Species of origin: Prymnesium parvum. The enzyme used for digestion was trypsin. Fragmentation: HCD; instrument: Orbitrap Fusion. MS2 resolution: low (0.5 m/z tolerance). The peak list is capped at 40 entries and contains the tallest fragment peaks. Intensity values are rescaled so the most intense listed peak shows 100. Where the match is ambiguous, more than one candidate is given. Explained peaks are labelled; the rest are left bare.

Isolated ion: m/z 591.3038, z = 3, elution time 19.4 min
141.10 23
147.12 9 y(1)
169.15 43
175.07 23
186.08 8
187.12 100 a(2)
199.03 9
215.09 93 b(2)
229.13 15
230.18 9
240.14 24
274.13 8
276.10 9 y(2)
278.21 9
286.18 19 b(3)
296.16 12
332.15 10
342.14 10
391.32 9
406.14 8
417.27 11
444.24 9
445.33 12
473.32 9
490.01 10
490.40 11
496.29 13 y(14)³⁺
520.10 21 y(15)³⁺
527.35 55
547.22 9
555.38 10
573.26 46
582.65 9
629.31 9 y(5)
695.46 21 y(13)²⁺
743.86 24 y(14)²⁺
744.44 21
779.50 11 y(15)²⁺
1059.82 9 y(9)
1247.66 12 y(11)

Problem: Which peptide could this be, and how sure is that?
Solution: DVAPAATSTEEAPKKEK
Posterior probability: 99%
Close rivals: nothing close

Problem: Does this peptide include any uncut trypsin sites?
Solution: The peptide has 2, after K14 and K15.

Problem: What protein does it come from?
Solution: tRNA-binding domain-containing protein (AB1Y20_002728, A0AB34J9X1), residues 174 to 190.

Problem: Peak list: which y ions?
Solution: y1, y2, y5, y9, y11, y13, y14 and y15.